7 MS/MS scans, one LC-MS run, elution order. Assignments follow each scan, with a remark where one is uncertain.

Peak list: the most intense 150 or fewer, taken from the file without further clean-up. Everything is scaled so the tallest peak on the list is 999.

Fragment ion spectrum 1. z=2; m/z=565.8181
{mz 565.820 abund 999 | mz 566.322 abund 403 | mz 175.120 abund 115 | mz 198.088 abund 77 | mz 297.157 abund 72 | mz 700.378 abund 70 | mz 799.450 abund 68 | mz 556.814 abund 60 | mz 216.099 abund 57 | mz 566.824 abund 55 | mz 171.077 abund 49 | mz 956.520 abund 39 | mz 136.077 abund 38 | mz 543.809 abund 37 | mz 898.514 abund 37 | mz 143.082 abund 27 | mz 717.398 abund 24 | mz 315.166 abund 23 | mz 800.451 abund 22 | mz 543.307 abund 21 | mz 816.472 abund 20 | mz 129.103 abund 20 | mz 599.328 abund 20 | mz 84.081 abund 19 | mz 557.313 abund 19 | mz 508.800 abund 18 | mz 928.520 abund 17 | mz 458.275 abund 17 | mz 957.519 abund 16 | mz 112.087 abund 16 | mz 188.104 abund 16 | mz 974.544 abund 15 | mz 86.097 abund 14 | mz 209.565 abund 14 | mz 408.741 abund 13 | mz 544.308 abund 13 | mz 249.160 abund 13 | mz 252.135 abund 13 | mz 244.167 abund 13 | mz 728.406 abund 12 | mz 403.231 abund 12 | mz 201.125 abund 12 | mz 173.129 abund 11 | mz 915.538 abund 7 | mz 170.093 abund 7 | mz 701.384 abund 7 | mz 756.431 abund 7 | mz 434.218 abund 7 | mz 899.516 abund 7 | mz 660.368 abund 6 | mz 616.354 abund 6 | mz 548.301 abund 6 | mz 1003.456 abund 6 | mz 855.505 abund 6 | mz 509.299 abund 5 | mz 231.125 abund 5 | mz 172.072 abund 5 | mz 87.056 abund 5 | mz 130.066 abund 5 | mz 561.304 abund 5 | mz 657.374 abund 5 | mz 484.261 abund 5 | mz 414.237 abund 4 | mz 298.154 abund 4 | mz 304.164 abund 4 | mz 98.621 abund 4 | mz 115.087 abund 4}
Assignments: y_1 = 175.120; y_2 = 304.164; y_3 = 403.231; y_5 = 616.354; y_6 = 717.398; y_7 = 816.472; y_7++ = 408.741; y_8 = 915.538; y_8++ = 458.275; y_9++ = 508.800; b_2 = 216.099; b_3 = 315.166; b_4 = 414.237; b_7 = 728.406; b_9 = 956.520; y_5-NH3 = 599.328; y_6-NH3 = 700.378; y_7-NH3 = 799.450; y_8-NH3 = 898.514; b_2-H2O = 198.088; b_3-H2O = 297.157; a_1 = 87.056; a_2 = 188.104; a_9 = 928.520; precursor-H2O++ = 556.814; precursor++ = 565.820; internal-TV-CO = 173.129; internal-TV = 201.125; imm(R-NH3) = 112.087; y_9++ 13C = 509.299; precursor-H2O++ 13C = 557.313; precursor++ 13C = 566.322; precursor++ 13C2 = 566.824; y_6-NH3 13C = 701.384; y_7-NH3 13C = 800.451; y_8-NH3 13C = 899.516; b_9 13C = 957.519
Peptide matches:
1) [Carbamidomethyl]-GTVVTGRVER 90%
Modified residues: carbamidomethylation on the N-terminus

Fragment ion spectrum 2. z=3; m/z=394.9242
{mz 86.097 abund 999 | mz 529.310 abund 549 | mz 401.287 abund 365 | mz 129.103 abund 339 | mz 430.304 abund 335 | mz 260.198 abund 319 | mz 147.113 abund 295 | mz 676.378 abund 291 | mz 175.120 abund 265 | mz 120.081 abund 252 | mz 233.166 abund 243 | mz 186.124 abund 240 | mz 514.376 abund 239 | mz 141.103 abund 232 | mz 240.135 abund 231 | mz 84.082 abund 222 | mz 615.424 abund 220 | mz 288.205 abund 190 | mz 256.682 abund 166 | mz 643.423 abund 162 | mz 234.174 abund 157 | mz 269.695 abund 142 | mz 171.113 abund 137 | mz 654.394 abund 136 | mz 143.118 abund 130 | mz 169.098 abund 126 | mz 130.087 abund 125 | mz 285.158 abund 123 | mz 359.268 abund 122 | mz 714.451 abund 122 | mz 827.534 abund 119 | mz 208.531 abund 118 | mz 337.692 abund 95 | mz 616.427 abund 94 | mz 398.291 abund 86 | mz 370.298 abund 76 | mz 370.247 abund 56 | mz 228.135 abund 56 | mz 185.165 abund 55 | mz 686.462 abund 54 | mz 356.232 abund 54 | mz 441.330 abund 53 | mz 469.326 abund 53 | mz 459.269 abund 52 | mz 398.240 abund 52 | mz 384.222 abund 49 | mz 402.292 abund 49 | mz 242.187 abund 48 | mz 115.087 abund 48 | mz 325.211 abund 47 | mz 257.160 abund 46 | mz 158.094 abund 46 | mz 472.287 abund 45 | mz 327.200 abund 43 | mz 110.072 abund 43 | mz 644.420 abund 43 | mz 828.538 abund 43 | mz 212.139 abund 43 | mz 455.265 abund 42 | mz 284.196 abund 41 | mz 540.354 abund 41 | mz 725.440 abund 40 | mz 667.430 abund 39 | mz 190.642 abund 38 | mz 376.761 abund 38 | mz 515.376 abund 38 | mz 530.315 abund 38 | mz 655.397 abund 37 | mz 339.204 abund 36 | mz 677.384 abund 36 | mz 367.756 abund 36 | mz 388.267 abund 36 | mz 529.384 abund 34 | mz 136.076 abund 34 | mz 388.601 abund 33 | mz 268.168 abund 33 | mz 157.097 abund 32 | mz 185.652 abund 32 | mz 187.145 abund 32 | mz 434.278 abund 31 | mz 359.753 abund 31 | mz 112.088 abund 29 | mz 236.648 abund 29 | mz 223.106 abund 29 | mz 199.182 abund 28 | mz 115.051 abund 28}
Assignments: y_1 = 147.113; y_2 = 260.198; y_3 = 359.268; y_4 = 430.304; y_7 = 643.423; y_8 = 714.451; y_9 = 827.534; b_1 = 157.097; b_2 = 228.135; b_3 = 356.232; b_5 = 540.354; b_7 = 654.394; y_1-NH3 = 130.087; y_2-H2O = 242.187; b_3-NH3 = 339.204; a_1 = 129.103; internal-AVI = 284.196; internal-AGGV = 285.158; internal-KLAG = 370.247; imm(K-NH3) = 84.082; imm(L/I) = 86.097; b_7 13C = 655.397; y_9 13C = 828.538
Peptide matches:
1) [Carbamidomethyl]-VAKLAGGVAVIK 80%
2) VAK[Carbamidomethyl]LAGGVAVIK 5%

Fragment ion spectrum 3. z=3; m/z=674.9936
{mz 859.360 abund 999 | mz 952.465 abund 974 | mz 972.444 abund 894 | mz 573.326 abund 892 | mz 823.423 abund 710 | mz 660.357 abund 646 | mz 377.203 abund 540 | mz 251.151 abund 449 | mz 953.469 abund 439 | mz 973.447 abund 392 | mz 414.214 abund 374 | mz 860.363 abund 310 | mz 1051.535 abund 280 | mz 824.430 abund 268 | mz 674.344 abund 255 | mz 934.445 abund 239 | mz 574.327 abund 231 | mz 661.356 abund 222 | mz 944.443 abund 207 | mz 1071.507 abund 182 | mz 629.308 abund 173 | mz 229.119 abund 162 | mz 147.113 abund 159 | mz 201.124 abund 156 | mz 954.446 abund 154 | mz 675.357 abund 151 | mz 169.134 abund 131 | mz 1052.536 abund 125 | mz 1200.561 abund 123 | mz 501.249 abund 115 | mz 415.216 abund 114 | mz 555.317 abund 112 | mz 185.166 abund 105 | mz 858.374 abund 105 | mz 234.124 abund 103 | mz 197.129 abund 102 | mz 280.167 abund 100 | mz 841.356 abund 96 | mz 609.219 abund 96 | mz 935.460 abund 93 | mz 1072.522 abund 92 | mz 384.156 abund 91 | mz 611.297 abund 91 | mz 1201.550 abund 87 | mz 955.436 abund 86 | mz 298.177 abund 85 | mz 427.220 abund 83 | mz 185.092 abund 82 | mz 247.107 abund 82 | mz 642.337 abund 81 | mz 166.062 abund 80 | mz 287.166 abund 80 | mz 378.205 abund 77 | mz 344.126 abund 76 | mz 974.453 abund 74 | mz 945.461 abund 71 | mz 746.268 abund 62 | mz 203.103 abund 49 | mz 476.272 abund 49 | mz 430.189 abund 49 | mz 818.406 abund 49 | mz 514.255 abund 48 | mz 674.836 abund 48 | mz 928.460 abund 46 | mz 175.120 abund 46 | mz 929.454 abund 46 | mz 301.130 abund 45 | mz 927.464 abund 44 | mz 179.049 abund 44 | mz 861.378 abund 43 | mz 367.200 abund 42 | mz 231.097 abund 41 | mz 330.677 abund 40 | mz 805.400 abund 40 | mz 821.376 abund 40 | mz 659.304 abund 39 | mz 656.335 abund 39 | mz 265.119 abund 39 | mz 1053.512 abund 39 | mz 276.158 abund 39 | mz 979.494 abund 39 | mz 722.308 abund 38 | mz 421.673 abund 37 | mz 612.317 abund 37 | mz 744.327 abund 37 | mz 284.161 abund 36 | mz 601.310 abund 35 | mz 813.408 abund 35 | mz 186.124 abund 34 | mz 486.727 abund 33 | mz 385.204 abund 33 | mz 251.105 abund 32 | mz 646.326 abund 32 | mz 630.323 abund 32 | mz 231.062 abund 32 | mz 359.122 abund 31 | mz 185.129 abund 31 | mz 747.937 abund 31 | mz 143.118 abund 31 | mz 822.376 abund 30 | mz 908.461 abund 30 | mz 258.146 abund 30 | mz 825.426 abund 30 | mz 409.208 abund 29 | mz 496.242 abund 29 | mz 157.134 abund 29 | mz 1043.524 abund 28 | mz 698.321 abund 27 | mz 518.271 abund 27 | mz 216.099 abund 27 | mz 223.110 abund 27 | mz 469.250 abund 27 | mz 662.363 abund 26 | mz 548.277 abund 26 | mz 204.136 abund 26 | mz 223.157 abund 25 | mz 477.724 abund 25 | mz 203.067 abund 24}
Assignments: y_1 = 147.113; y_2 = 276.158; y_3 = 377.203; y_4 = 476.272; y_5 = 573.326; y_5++ = 287.166; y_6 = 660.357; y_7 = 823.423; y_8 = 952.465; y_9 = 1051.535; y_16++ = 955.436; b_2 = 251.151; b_3 = 414.214; b_4 = 501.249; b_5 = 629.308; b_6 = 744.327; b_7 = 859.360; b_7++ = 430.189; b_8 = 972.444; b_8++ = 486.727; b_9 = 1071.507; b_10 = 1200.561; y_2-H2O = 258.146; y_5-H2O = 555.317; y_8-H2O = 934.445; b_5-H2O = 611.297; b_7-H2O = 841.356; b_7-NH3++ = 421.673; b_8-H2O = 954.446; b_8-H2O++ = 477.724; b_9-H2O = 1053.512; a_2 = 223.157; a_5 = 601.310; a_8 = 944.443; a_9 = 1043.524; internal-PV-CO = 169.134; internal-SP = 185.092; internal-PV = 197.129; internal-VT = 201.124; internal-N[Deamidated]D-CO = 203.067; internal-TE-CO = 203.103; internal-SQ = 216.099; internal-YS-CO = 223.110; internal-DL = 229.119; internal-N[Deamidated]D = 231.062; internal-TE = 231.097; internal-YS = 251.105; internal-PVT-H2O = 280.167; internal-SPV = 284.161; internal-PVT = 298.177; internal-HY = 301.130; internal-QN[Deamidated]D = 359.122; internal-PVTE = 427.220; y_3 13C = 378.205; b_3 13C = 415.216; y_5 13C = 574.327; y_6 13C = 661.356; y_6 13C2 = 662.363; y_7 13C = 824.430; y_7 13C2 = 825.426; b_7 13C = 860.363; y_8 13C = 953.469; b_8 13C = 973.447; b_8 13C2 = 974.453; y_9 13C = 1052.536
Peptide matches:
1) IHYSQN[Deamidated]DLVEYSPVTEK 99%
Modified residues: deamidation on N6

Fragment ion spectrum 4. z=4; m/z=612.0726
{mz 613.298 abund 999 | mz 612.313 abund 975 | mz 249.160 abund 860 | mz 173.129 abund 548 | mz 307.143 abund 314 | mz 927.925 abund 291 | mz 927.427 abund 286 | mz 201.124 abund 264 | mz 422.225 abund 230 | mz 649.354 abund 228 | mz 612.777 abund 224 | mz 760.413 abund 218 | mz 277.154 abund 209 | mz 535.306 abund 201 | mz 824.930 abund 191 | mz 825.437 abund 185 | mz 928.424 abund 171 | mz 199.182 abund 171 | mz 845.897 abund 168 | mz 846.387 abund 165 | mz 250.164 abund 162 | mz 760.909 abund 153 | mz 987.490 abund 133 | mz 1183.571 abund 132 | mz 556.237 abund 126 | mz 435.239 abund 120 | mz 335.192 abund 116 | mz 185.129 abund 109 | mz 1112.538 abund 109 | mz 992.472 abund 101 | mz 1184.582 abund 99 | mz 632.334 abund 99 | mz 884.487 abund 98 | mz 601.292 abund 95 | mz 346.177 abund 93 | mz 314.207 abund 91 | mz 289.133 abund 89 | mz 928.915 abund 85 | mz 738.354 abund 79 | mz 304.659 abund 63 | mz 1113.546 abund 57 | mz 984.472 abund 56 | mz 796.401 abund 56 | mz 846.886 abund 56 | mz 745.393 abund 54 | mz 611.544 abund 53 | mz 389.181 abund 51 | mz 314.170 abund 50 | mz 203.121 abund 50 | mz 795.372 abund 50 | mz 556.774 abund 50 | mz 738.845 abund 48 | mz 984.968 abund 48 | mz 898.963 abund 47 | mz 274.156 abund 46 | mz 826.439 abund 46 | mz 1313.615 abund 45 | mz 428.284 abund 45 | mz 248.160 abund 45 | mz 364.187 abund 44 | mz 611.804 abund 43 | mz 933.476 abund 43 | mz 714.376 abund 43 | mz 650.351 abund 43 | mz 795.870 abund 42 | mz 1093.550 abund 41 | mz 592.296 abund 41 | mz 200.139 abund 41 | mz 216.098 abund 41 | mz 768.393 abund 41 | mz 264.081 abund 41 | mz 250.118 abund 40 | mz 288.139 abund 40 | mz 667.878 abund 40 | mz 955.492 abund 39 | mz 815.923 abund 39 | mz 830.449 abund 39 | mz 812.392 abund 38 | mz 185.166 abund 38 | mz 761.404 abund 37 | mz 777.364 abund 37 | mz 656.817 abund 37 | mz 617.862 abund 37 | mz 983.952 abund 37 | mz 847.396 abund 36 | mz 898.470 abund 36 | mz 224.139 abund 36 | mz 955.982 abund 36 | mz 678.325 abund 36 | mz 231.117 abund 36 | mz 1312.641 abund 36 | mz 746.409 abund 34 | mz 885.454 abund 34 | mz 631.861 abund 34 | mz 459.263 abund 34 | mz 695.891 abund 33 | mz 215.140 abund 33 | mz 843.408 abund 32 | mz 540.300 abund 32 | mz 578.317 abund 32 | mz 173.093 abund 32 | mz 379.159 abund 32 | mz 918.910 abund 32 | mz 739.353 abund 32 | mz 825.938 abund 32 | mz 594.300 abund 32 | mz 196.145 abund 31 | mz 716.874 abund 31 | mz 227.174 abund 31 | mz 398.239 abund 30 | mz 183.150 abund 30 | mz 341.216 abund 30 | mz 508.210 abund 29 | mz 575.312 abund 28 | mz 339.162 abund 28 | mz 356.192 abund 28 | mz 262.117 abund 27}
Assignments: y_2 = 248.160; y_3 = 335.192; y_4 = 422.225; y_5 = 535.306; y_6 = 649.354; b_2 = 185.129; b_3 = 314.170; b_10++ = 575.312; b_11++ = 631.861; b_13++ = 695.891; b_14++ = 760.413; b_15++ = 824.930; b_16++ = 898.470; b_17++ = 955.492; y_6-NH3 = 632.334; b_7-NH3++ = 398.239; b_15-H2O++ = 815.923; y_6 13C = 650.351; b_14++ 13C = 760.909; b_14++ 13C2 = 761.404; b_15++ 13C = 825.437; b_15++ 13C2 = 825.938; b_15++ 13C3 = 826.439
Peptide matches:
1) LAELEKKAHEIAGEEFNLSSTK via the M+1 peak 99%
Modified residues: none

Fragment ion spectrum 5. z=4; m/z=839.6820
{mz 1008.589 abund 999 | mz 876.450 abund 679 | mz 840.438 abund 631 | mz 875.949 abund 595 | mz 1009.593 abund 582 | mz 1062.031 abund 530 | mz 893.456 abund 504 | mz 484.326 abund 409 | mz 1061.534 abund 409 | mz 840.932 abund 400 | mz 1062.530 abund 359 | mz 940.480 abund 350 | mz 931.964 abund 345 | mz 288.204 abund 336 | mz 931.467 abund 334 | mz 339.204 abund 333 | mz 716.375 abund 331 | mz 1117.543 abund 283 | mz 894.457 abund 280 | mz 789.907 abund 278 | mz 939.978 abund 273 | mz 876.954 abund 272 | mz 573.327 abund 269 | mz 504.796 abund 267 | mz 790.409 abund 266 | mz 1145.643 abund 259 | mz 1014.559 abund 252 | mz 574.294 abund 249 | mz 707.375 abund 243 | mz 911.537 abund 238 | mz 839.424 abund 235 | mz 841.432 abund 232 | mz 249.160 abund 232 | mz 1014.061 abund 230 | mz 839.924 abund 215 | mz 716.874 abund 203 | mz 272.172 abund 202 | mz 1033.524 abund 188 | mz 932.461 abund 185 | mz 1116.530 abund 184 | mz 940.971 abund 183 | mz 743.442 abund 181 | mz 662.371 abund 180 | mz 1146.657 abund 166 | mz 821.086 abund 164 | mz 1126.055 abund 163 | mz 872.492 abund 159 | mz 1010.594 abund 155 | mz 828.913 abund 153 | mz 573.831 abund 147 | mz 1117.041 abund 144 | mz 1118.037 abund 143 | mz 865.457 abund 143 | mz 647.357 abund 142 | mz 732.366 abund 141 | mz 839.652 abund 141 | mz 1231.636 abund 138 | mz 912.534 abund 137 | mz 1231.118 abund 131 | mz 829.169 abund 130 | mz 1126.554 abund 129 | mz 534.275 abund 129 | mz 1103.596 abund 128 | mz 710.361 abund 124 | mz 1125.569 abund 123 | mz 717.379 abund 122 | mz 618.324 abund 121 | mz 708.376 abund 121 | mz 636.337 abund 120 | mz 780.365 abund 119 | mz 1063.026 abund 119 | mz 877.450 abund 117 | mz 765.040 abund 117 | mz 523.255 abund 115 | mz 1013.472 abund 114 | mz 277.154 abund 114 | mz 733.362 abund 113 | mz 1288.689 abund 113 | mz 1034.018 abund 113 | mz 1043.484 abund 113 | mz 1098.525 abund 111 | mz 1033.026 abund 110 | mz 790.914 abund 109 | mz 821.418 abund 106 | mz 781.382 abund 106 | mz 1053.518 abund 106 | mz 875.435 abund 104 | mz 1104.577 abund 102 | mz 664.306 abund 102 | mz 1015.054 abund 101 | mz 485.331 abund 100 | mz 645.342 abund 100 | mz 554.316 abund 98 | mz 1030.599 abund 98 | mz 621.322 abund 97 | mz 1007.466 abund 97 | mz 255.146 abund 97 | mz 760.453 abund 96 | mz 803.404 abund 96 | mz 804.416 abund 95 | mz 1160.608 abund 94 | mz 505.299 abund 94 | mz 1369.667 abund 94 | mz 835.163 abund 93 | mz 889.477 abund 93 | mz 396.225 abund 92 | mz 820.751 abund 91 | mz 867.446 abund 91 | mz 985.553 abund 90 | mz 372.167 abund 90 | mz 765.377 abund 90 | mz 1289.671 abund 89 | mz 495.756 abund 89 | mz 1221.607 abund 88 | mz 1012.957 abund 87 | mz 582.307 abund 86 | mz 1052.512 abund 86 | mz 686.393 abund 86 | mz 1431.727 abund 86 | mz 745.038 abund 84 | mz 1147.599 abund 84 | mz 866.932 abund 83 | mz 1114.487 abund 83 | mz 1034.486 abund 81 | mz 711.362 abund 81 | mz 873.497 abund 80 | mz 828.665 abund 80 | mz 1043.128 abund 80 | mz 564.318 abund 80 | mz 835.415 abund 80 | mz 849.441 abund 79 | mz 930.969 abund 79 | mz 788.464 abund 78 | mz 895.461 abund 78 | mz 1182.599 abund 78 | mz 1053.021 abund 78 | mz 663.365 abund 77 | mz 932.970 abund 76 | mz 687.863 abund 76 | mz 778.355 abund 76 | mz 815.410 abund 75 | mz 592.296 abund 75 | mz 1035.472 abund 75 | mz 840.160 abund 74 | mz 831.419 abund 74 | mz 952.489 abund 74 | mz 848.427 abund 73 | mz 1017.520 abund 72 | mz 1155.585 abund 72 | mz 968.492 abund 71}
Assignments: y_4 = 534.275; y_5 = 647.357; y_6 = 760.453; y_7 = 889.477; b_6 = 710.361; b_8 = 952.489; b_20++ = 1061.534; y_26-NH3++ = 1431.727; b_22-NH3++ = 1160.608; precursor-NH3++++ = 835.163; b_6 13C = 711.362; precursor-NH3++++ 13C = 835.415; b_20++ 13C = 1062.031; b_20++ 13C2 = 1062.530; b_20++ 13C3 = 1063.026
Peptide matches:
1) FKEAHPEIPTKSGLMVGLGETNEEIIEVMR via the M+1 peak 50%
2) FKEAHPEIPTKSGLMVGLGETN[Deamidated]EEIIEVMR 5%
3) something else 45%

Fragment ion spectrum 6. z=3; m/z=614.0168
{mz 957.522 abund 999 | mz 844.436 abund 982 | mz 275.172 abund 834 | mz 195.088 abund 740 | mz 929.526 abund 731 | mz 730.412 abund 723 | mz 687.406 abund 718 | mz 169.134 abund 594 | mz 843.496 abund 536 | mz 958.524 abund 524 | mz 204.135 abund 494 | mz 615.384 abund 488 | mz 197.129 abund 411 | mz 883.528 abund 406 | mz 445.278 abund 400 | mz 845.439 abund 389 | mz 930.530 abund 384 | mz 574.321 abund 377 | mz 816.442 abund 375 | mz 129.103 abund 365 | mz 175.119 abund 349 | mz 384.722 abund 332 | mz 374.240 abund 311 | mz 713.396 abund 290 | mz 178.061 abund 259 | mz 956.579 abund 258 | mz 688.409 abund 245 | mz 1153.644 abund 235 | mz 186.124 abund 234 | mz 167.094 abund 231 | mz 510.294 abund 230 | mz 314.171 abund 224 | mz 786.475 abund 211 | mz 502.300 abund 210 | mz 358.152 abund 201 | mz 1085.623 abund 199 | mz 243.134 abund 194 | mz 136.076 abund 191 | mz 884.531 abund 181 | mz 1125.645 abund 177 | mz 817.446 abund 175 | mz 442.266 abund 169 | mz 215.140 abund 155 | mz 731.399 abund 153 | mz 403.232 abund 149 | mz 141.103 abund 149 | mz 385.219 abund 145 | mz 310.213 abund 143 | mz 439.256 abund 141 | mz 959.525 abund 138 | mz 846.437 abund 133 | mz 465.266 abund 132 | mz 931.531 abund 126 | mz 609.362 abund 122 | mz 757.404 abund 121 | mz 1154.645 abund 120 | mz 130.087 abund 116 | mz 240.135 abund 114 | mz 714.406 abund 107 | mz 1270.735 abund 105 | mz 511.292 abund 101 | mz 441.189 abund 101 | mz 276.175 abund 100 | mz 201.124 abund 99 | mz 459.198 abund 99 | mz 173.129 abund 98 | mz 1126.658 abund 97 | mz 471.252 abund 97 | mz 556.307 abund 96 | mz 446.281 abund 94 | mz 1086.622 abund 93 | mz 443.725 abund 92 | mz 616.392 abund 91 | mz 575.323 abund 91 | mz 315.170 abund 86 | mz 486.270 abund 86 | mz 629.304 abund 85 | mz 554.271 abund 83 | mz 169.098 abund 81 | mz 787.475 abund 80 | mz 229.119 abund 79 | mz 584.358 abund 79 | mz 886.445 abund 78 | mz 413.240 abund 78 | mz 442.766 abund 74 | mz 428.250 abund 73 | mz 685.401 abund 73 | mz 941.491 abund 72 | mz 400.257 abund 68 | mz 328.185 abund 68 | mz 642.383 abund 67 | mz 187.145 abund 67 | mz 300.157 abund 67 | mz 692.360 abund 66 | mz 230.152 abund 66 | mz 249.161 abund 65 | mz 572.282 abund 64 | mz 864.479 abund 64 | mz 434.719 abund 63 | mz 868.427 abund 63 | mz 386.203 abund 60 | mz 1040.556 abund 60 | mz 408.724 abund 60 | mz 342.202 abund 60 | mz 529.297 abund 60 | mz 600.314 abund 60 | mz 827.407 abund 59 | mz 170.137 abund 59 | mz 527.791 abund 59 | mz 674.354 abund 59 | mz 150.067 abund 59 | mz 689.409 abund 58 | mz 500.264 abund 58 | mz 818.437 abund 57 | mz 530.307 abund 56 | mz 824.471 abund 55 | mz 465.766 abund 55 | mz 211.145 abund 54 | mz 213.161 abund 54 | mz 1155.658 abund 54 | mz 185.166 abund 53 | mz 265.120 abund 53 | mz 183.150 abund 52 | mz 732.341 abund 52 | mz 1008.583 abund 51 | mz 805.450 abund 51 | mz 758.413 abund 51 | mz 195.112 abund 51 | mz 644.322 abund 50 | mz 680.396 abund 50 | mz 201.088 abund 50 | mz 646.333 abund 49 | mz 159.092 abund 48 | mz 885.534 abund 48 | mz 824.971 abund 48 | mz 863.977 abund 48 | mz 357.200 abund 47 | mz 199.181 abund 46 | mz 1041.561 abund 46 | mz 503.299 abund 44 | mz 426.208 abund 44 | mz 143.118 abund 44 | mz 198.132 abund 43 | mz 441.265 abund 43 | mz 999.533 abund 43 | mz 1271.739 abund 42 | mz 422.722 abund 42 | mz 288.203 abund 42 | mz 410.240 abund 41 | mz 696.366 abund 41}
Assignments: -
Peptide matches: unknown

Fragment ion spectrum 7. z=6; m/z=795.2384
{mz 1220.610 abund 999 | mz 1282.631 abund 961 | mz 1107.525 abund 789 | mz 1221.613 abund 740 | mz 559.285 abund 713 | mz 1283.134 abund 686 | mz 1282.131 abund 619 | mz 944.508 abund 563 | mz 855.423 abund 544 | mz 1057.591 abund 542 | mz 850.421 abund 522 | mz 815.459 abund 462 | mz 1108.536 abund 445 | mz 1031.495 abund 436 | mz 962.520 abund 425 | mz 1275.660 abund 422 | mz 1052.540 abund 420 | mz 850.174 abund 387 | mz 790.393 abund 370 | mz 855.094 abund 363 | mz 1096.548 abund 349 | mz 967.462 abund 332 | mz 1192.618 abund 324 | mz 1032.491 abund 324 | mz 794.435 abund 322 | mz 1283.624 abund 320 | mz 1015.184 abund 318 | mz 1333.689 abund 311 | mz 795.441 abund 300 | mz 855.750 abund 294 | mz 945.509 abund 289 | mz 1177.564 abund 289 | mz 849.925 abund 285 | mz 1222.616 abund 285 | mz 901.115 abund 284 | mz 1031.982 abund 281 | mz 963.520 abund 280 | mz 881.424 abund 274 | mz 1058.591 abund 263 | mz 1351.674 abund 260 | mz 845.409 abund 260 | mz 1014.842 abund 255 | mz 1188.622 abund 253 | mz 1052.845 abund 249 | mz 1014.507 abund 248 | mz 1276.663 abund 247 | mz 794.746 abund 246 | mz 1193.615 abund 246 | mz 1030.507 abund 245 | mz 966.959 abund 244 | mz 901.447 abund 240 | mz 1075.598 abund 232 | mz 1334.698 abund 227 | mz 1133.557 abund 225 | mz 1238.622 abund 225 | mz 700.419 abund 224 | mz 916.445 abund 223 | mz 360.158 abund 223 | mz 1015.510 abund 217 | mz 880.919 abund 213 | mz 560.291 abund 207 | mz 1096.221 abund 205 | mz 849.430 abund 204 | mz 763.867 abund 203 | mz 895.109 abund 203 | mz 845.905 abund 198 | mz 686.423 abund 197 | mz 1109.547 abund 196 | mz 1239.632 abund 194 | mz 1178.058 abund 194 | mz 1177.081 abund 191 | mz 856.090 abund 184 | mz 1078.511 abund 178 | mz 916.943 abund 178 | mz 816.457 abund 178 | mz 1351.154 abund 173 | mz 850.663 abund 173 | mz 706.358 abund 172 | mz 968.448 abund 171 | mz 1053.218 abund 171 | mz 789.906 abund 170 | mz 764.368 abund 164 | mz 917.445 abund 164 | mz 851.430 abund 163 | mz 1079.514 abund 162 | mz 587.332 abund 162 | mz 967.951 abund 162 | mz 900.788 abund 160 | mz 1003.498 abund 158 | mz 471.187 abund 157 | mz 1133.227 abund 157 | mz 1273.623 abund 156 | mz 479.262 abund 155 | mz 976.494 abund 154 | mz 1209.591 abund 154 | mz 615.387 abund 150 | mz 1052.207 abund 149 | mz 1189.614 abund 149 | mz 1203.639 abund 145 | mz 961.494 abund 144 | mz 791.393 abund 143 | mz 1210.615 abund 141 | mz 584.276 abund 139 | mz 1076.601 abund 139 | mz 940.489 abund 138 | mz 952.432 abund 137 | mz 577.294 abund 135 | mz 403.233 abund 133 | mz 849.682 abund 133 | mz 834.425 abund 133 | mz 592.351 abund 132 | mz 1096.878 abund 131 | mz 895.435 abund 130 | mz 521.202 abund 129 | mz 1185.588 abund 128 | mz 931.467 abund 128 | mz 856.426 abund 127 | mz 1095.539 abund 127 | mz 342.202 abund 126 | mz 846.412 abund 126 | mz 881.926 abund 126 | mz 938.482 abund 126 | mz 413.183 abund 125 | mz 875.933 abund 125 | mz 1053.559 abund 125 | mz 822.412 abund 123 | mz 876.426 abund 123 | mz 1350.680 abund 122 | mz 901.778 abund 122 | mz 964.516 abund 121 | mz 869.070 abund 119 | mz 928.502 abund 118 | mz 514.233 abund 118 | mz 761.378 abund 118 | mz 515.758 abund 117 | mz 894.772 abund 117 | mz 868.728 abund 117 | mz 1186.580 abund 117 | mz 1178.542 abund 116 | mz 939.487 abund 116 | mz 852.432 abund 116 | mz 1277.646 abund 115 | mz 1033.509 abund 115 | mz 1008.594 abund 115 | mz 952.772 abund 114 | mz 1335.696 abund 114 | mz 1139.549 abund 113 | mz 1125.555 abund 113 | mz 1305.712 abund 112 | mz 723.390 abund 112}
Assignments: y_4 = 559.285; y_5 = 706.358; y_9 = 1185.588; y_12++ = 763.867; y_13++ = 845.409; y_14++ = 880.919; y_15++ = 916.445; y_16++ = 966.959; y_17++ = 1031.495; y_18++ = 1095.539; y_19++ = 1177.081; y_21++ = 1282.131; y_21+++ = 855.094; y_22++ = 1350.680; y_22+++ = 900.788; y_23+++ = 938.482; y_25+++ = 1014.507; y_26+++ = 1052.207; b_9 = 1125.555; b_10 = 1238.622; b_16++ = 976.494; b_4-H2O = 521.202; b_6-H2O = 790.393; b_9-H2O = 1107.525; b_10-H2O = 1220.610; b_11-H2O = 1333.689; internal-LDL = 342.202; internal-PWE = 413.183; internal-DLLH = 479.262; y_4 13C = 560.291; y_12++ 13C = 764.368; b_6-H2O 13C = 791.393; y_13++ 13C = 845.905; y_13++ 13C2 = 846.412; y_21+++ 13C = 855.423; y_21+++ 13C2 = 855.750; y_21+++ 13C3 = 856.090; y_14++ 13C = 881.424; y_14++ 13C2 = 881.926; y_22+++ 13C = 901.115; y_22+++ 13C2 = 901.447; y_22+++ 13C3 = 901.778; y_15++ 13C = 916.943; y_15++ 13C2 = 917.445; y_16++ 13C = 967.462; y_25+++ 13C = 1014.842; y_25+++ 13C2 = 1015.184; y_25+++ 13C3 = 1015.510; y_26+++ 13C = 1052.540; b_9-H2O 13C = 1108.536; b_9-H2O 13C2 = 1109.547; b_10-H2O 13C = 1221.613; b_10-H2O 13C2 = 1222.616; b_10 13C = 1239.632; y_21++ 13C = 1282.631; y_21++ 13C2 = 1283.134; b_11-H2O 13C = 1334.698; b_11-H2O 13C2 = 1335.696
Peptide matches:
1) EFFDLRPYGLIQMLDLLHPIYKETAAYGHFGREHFPWEK via the M+2 peak 90%
Modified residues: none

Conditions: The proteins underwent trypsin digestion. Instrument = Q Exactive; fragmentation = HCD.